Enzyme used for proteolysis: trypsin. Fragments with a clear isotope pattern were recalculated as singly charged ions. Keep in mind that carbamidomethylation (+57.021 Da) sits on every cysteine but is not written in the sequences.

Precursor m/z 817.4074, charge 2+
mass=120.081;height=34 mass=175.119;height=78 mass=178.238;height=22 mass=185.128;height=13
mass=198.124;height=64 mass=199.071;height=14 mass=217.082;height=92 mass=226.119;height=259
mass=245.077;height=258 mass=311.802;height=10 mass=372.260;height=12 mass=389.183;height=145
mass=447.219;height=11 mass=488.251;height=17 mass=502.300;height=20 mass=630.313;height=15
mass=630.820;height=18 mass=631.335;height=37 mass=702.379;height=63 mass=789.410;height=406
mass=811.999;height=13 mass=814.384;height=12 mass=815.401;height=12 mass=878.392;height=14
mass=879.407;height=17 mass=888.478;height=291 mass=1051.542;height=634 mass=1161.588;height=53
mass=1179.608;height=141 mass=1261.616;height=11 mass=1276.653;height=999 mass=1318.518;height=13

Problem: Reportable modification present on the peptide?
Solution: Nope.

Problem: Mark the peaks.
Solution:
ion	m/z
y11	1276.653
y9	1051.542
y7	789.410
y8	888.478
int PQ	226.119
b2	245.077
int PQY	389.183
y10	1179.608
a2	217.082
y1	175.119
int PQ-CO	198.124
y6	702.379
y10-H2O	1161.588
y5	631.335
y4	502.300
y11-NH3(2+) iso1	630.820
int PQYV	488.251
y11-NH3(2+)	630.313

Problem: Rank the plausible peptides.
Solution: DEIPQYVSAEVIDR
Match confidence: very high, 99%